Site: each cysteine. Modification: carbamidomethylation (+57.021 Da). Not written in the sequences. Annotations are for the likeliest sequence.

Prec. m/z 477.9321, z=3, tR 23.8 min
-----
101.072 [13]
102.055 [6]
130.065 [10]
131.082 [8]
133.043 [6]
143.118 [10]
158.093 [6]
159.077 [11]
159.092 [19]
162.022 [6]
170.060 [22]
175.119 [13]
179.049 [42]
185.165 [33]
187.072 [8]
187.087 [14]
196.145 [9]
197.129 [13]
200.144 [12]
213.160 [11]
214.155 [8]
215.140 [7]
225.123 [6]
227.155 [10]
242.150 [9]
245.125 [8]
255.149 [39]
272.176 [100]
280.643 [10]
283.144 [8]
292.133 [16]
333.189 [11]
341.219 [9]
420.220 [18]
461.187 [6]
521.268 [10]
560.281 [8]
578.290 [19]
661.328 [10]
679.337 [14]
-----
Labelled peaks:
y1 175.119
y3 333.189
y4 420.220
y5 521.268
y6 578.290
y7 679.337
b2 213.160
b3 341.219
y1-NH3 158.093
y2-NH3 245.125
y6-H2O 560.281
y6-H2O^2+ 280.643
y7-H2O 661.328
a2 185.165
imm Q 101.072
imm E 102.055
Call: VIQLEGITGTSASR
Confidence in the match: 0.99
Chemical formula: C60H106N18O22 | Calculated monoisotopic mass: 1430.7729 Da | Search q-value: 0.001 | Order taken from the database: V1-I2, L4-I7, A12-S13

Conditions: Digestion of the proteins employed trypsin. Source instrument: Q Exactive.